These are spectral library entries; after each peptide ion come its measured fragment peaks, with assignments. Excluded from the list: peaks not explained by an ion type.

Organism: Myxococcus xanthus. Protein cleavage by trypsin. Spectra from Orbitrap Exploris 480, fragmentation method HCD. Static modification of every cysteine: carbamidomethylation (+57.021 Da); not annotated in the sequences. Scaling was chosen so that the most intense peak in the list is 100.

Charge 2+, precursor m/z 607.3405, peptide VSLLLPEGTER
282.181 28 b(3)-18
300.191 11 b(3)
314.208 14 internal SLL
344.665 6 y(6)^2+
395.266 7 b(4)-18
401.210 4 y(7)^2+
413.276 10 b(4)
427.290 6 internal SLLL
462.232 6 y(4)
688.325 100 y(6)
801.412 35 y(7)
914.494 18 y(8)
1027.579 5 y(9)
1114.610 4 y(10)
Assignment confidence: 0.99

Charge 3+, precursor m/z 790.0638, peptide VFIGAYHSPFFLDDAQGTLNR
289.163 11 y(2)
335.686 13 y(6)-18^2+
344.147 13 internal LDD
402.247 14 y(3)
503.295 14 y(4)
560.316 100 y(5)
671.347 11 y(6)-17
688.376 62 y(6)
759.413 43 y(7)
788.417 11 b(7)
874.438 52 y(8)
989.464 92 y(9)
1004.986 23 y(18)^2+
1053.020 12 y(19)-17^2+
1061.530 32 y(19)^2+
1102.552 29 y(10)
1119.564 41 b(10)
1135.047 18 y(20)^2+
1249.608 18 y(11)
1266.630 29 b(11)
1493.742 27 y(13)
Assignment confidence: 0.99

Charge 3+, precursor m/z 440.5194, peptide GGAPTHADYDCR
292.141 4 internal THA-18
310.154 3 internal THA
318.121 3 y(2)-17
324.130 6 internal HAD
335.150 100 y(2)
378.827 56 y(9)^3+
407.206 8 internal APTH
425.181 3 internal THAD
450.177 15 y(3)
468.686 78 y(7)^2+
510.205 6 y(8)-18^2+
519.210 32 y(8)^2+
522.230 14 internal PTHAD
558.732 5 y(9)-18^2+
567.736 74 y(9)^2+
603.252 15 y(10)^2+
613.240 27 y(4)
728.268 35 y(5)
799.305 63 y(6)
936.365 18 y(7)
1037.415 12 y(8)
Assignment confidence: 0.99

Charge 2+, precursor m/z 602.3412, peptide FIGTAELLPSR
261.160 13 b(2)
318.182 5 b(3)
342.177 4 y(3)-17
359.205 21 y(3)
401.217 2 b(4)-18
419.232 2 b(4)
463.260 3 y(9)-18^2+
472.292 12 y(4)
490.268 2 b(5)
585.378 13 y(5)
593.330 4 prec-18^2+
619.305 2 b(6)
714.415 18 y(6)
732.397 2 b(7)
785.452 22 y(7)
886.505 9 y(8)
925.512 10 y(9)-18
943.522 100 y(9)
1056.610 3 y(10)
Assignment confidence: 0.99